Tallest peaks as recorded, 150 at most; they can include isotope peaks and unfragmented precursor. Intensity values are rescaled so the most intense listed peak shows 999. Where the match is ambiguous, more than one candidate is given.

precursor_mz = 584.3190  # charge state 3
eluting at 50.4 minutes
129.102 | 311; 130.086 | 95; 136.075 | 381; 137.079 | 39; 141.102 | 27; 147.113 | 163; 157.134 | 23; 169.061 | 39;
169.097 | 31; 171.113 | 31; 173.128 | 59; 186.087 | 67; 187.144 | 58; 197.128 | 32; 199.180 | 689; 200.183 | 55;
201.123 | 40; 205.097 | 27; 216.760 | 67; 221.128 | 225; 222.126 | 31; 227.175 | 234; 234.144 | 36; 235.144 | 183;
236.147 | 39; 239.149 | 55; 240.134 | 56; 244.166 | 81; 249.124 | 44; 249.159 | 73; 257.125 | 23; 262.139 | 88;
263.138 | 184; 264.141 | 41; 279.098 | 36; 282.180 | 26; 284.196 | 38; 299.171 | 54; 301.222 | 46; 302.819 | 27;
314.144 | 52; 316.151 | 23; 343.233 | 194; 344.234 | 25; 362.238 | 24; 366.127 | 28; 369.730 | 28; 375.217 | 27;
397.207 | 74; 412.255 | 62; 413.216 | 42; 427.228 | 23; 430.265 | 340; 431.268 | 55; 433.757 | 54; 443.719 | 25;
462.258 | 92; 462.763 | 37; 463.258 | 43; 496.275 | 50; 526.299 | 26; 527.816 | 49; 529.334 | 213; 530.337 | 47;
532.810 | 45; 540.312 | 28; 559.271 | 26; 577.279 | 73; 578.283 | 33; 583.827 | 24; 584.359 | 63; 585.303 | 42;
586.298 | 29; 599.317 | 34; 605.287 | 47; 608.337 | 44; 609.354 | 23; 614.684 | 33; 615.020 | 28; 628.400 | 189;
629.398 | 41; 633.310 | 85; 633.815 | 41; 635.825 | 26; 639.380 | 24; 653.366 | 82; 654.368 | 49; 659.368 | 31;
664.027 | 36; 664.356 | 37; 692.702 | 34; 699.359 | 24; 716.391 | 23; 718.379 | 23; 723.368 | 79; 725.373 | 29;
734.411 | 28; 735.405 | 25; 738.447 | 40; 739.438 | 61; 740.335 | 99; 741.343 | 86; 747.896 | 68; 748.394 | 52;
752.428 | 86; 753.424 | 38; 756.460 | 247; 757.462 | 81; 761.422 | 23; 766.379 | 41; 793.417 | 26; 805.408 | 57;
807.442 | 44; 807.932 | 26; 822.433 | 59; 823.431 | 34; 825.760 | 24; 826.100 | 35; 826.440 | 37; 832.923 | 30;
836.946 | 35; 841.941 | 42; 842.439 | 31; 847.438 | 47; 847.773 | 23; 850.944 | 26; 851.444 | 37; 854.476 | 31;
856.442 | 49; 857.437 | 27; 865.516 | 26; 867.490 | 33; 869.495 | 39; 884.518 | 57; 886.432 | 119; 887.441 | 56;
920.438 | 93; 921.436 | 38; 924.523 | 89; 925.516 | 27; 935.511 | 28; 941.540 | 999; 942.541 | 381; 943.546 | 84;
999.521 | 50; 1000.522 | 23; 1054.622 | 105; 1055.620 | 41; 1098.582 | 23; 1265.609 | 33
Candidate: KQPALDVLYDVM[+15.9949]KSK
Conf.: firm
Mods: oxidation on M12; Formula: C78H131N19O24S; Backbone bonds with an ion: 9 of 14; Taxon: Mus musculus
Identified fragments: 129.102: y1-H2O, 130.086: y1-NH3, 136.075: imm(Y), 137.079: imm(Y) isotope, 147.113: y1, 169.097: b3-NH3^2, 234.144: y2, 239.149: b2-H2O, 240.134: b2-NH3, 362.238: y3, 443.719: y7^2, 608.337: y5, 653.366: b6, 654.368: b6 isotope, 659.368: y6-CH4SO, 723.368: y6, 734.411: b7-H2O, 735.405: b7-NH3, 747.896: y13^2, 748.394: y13^2 isotope, 752.428: b7, 822.433: y7-CH4SO, 823.431: y7-CH4SO isotope, 865.516: b8, 886.432: y7, 887.441: y7 isotope, 935.511: y8-CH4SO, 999.521: y8, 1000.522: y8 isotope, 1098.582: y9
Another precursor seems to contribute: LLGQQVVSPVK (2+, m/z 584.36): 227.175: b2, 284.196: b3, 343.233: y3, 412.255: b4, 430.265: y4, 529.334: y5, 540.312: b5, 628.400: y6, 639.380: b6, 738.447: b7, 756.460: y7, 884.518: y8, 941.540: y9, 1054.622: y10

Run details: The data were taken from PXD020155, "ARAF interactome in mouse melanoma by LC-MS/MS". Sample origin: Mus musculus. Sample conditions: strain: NRAS-mutated mouse melanoma cells; material: cultured melanoma cells; medium: HAM F-12 with 10% fetal bovine serum; extract: anti-ARAF immunoprecipitation, on-bead tryptic digest. The digest was prepared with trypsin. MS instrument: Q Exactive HF-X | fragmentation: HCD.